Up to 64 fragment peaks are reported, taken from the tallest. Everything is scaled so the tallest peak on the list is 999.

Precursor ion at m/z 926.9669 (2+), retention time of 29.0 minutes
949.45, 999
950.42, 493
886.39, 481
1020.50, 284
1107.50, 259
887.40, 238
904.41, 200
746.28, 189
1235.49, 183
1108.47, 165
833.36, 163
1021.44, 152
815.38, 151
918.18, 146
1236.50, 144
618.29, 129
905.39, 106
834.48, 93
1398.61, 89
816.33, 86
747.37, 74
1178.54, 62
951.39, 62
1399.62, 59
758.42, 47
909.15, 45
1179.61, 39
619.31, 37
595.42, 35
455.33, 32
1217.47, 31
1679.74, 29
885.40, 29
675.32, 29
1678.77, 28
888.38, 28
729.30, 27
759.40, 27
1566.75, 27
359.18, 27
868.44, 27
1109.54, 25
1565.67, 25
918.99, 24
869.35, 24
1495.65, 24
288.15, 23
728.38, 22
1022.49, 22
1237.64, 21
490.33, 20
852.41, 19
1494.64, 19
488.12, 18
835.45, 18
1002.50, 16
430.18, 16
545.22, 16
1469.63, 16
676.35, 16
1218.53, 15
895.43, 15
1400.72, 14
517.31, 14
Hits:
1) ALQAAYGASAPSM[Oxidation]TSAALR (near certain, 99%)
PTMs: oxidation on M13
Calculated monoisotopic mass: 1851.9149 Da
Explained intensity: 81%
Residues whose order the peaks leave open: A1-A4, Y6-G7, S12-T14
Peak identities:
y2 288.15
y3 359.18
y4 430.18
b5 455.33
y5 517.31
b6 or y6 618.29
b7 675.32
b7 iso1 676.35
b8-H2O 728.38
b8-NH3 729.30
b8 746.28
b9-H2O 815.38
b9 833.36
b9 iso1 834.48
y8 852.41
b10-H2O 886.39
b10 904.41
b10 iso1 905.39
parent-H2O++ 918.18
y9 949.45
y9 iso1 950.42
y10-H2O 1002.50
y10 1020.50
y10 iso1 1021.44
y11 1107.50
y11 iso1 1108.47
y12 1178.54
y12 iso1 1179.61
b13 or y13 1235.49
y14 1398.61
y14 iso1 1399.62
y15 1469.63
b16 1494.64
b17 1565.67
b17 iso1 1566.75
b18 1678.77
b18 iso1 1679.74

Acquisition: Recorded for this sample: run type: standard; material: synthetic tryptic peptide pool. Acquisition details: instrument Orbitrap Fusion ETD, fragmentation CID. Low-resolution MS/MS; allow 0.5 m/z on fragment masses. The sample consists of synthetic peptides.